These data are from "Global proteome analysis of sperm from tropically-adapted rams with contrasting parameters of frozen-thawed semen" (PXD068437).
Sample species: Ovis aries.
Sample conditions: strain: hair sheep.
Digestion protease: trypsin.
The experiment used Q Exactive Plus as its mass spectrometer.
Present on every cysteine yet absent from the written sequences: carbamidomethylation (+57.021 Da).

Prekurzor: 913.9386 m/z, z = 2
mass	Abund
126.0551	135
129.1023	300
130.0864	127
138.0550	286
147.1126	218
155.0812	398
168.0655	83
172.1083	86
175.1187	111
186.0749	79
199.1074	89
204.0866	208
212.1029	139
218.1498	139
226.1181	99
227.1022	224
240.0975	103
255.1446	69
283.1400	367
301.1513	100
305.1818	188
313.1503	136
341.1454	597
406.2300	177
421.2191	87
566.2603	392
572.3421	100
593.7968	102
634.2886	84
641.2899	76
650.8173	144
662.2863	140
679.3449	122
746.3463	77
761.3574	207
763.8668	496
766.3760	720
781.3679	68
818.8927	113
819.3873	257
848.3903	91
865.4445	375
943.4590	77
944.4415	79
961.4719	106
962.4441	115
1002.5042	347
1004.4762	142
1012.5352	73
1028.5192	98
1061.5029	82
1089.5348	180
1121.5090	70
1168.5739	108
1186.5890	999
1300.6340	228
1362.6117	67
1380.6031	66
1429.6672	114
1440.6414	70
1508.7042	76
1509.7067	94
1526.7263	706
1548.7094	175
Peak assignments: y11 (1186.5890); y7 (766.3760); y14 (1526.7263); int(PEN) (341.1454); y14^2 (763.8668); b2-H2O (155.0812); y5 (566.2603); y8 (865.4445); b3-H2O (283.1400); y9 (1002.5042); y1-H2O (129.1023); y15-NH3^2 (819.3873); y12 (1300.6340); int(PE) (227.1022); y1 (147.1126); y3 (305.1818); y10 (1089.5348); y4 (406.2300); y12^2 (650.8173); int(PENPSH) (662.2863); y2 (218.1498); int(NP) (212.1029); y1-NH3 (130.0864); y6 (679.3449); y13 (1429.6672); y15-H2O^2 (818.8927); y11-H2O (1168.5739); y11^2 (593.7968); b3 (301.1513); int(QP) (226.1181); y14-NH3 (1509.7067); int(PE-CO) (199.1074); int(PSHV) (421.2191); b10 (1061.5029); y14-H2O (1508.7042); b6 (641.2899)
Candidates, best first:
1. ATQPENPSHVSICTSAK (confidence 0.99)
Theoretical neutral mass: 1825.8629 Da; Mass error: -0.1 ppm; Explained intensity: 75%; Observed mass: 1825.863 Da; Stretches of unproven order: A1-Q3